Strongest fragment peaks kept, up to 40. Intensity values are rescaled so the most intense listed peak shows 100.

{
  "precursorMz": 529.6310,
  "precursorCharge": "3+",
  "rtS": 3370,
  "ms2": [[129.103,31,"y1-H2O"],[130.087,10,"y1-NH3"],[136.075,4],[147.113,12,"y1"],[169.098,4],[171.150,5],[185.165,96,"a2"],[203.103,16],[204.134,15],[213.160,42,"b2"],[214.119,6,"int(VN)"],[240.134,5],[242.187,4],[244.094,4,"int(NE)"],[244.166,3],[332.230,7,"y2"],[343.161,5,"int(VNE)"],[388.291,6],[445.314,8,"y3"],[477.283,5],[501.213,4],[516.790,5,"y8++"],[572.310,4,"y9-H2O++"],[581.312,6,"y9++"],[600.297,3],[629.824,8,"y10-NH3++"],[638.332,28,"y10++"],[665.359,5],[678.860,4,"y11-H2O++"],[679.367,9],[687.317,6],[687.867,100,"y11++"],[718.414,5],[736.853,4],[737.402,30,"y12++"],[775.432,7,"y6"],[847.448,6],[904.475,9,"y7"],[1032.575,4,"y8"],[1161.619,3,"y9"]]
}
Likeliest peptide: IVVNEKESQDLK(+57.02)K
Probability correct: 0.70
Other possibilities: none of these (confidence 0.30)
Precursor neutral mass: 1585.871 Da

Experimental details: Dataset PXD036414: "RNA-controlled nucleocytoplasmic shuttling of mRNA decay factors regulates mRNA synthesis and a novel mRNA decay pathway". The sample under study is from Saccharomyces cerevisiae. Recorded for this sample: treatment: anti-FLAG pull-down (bait Xrn1-FLAG); extract: SDS-PAGE in-gel tryptic digest. The enzyme used for digestion was trypsin. The measurements used Q Exactive as the mass spectrometer and HCD for fragmentation.